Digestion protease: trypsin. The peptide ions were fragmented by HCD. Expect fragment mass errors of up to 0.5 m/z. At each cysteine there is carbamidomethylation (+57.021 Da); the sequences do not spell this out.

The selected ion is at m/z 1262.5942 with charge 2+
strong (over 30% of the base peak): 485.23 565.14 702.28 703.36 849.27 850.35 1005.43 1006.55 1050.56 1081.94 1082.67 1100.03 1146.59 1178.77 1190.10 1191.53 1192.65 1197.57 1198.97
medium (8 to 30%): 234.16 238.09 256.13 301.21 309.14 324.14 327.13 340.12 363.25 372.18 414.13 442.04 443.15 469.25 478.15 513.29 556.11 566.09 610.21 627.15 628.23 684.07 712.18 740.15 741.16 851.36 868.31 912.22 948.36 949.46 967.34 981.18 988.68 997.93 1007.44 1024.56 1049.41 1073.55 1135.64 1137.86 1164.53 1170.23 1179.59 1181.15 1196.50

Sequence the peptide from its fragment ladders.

Precursor record: m/z 1262.5942 | charge 2+ | neutral mass 2523.174 Da.

y ions, from the C-terminus, starting at water plus a proton (19.018):
y2 234.16: +215.14 = maybe K/Q + S, or N + T; order not shown
y3 363.25: +129.09 = E
y4 478.15: +114.90 = D
y5 565.14: +86.99 = S
y6 702.28: +137.14 = H
y7 849.27: +146.99 = F
y8 948.36: +99.09 = V
y9 1049.41: +101.05 = T
y10 1196.50: +147.09 = F
Gap between the last y ion and the whole peptide (MH+): 1327.68 = a gap of unknown composition

The b ladder begins at 1.007 (a proton) and is read from the N-terminus:
b ion 256.13: +255.12 = maybe R + V; order not shown
b ion 327.13: +71.00 = A
b ion 513.29: +186.16 = W
b ion 627.15: +113.86 = N
b ion 868.31: +241.16 = maybe K/Q + L/I; order not shown
b ion 1005.43: +137.12 = H
b ion 1191.53: +186.10 = W

From b 1191.53, y 1196.50 and the neutral mass: 137.16 = H

Partial sequence: [255.12]AWN[241.16]HWHFTVFHSDE[215.14].

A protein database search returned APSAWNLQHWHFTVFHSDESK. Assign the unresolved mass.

255.12 Da is APS, whose residues add up to 255.122.
241.16 Da is LQ, whose residues add up to 241.143.
215.14 Da is SK, whose residues add up to 215.127.
Peptide mass: 2523.172 Da (calculated).

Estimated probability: 0.99
Matched peaks: 234.16 is y2, 238.09 is b3-H2O, 256.13 is b3, 309.14 is b4-H2O, 327.13 is b4, 363.25 is y3, 478.15 is y4, 485.23 is a5, 513.29 is b5, 565.14 is y5, 566.09 is y5 13C, 610.21 is b6-NH3, 627.15 is b6, 702.28 is y6, 703.36 is y6 13C, 849.27 is y7, 850.35 is y7 13C, 868.31 is b8, 948.36 is y8, 949.46 is y8 13C, 1005.43 is b9, 1006.55 is y16++, 1049.41 is y9, 1178.77 is y19++, 1191.53 is b10, 1196.50 is y10